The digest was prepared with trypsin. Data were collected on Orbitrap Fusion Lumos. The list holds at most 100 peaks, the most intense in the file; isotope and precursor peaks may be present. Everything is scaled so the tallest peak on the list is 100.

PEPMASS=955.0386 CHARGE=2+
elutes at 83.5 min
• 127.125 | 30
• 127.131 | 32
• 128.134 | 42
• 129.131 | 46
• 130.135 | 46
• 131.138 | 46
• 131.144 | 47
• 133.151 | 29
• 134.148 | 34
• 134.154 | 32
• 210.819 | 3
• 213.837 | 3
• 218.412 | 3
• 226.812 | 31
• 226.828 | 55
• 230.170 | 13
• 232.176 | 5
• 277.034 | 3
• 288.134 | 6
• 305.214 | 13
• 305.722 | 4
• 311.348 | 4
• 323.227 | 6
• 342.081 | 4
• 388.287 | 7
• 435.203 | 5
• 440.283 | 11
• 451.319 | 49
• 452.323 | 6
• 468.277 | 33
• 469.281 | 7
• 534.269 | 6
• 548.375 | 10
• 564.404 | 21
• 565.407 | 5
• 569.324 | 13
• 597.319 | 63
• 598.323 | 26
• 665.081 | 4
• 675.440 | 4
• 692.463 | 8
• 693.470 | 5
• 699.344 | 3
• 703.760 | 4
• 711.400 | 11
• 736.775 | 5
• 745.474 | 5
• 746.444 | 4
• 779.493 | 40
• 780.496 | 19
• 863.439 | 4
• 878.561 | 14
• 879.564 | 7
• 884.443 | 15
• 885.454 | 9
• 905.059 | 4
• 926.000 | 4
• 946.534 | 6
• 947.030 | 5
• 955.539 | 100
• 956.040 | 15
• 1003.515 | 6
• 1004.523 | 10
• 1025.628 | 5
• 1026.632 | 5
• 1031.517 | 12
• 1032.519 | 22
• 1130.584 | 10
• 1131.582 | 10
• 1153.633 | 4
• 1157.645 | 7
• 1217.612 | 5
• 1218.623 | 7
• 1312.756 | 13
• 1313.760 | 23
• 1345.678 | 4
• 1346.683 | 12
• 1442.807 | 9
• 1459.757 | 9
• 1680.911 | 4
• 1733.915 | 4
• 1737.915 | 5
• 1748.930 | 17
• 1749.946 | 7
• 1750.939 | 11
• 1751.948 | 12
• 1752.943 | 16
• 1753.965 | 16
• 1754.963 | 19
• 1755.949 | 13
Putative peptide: [TMTpro]-YEPW[Trp->Kynurenin]FVSQIK[TMTpro] (confidence 90%)
Precursor mass error: -0.8 ppm | Protein's organism: Bdellovibrio bacteriovorus | Measured neutral mass: 1908.063 Da | Order not fixed by the main ion series: P3-W4
Matched peaks: y1 at 451.319 | y2 at 564.404 | y3 at 692.463 | y4 at 779.493 | y5 at 878.561 | y6 at 1025.628 | y8 at 1312.756 | b1 at 468.277 | b2 at 597.319 | b4 at 884.443 | b5 at 1031.517 | b6 at 1130.584 | b7 at 1217.612 | b8 at 1345.678 | y3-NH3 at 675.440 | a1 at 440.283 | a2 at 569.324 | a5 at 1003.515 | p-NH3 2+ at 946.534 | internal PW[Trp->Kynurenin] at 288.134 | internal PW[Trp->Kynurenin]F at 435.203 | internal PW[Trp->Kynurenin]FV at 534.269 | tag ion at 305.214 | reporter at 127.125 | reporter at 127.131 | reporter at 128.134 | reporter at 129.131 | reporter at 130.135 | reporter at 131.138 | reporter at 131.144 | reporter at 133.151 | reporter at 134.148 | reporter at 134.154 | y1 isotope at 452.323 | b1 isotope at 469.281 | y2 isotope at 565.407 | b2 isotope at 598.323 | y3 isotope at 693.470 | y4 isotope at 780.496 | y5 isotope at 879.564 | b4 isotope at 885.454 | p-NH3 2+ isotope at 947.030 | y6 isotope at 1026.632 | b6 isotope at 1131.582 | b7 isotope at 1218.623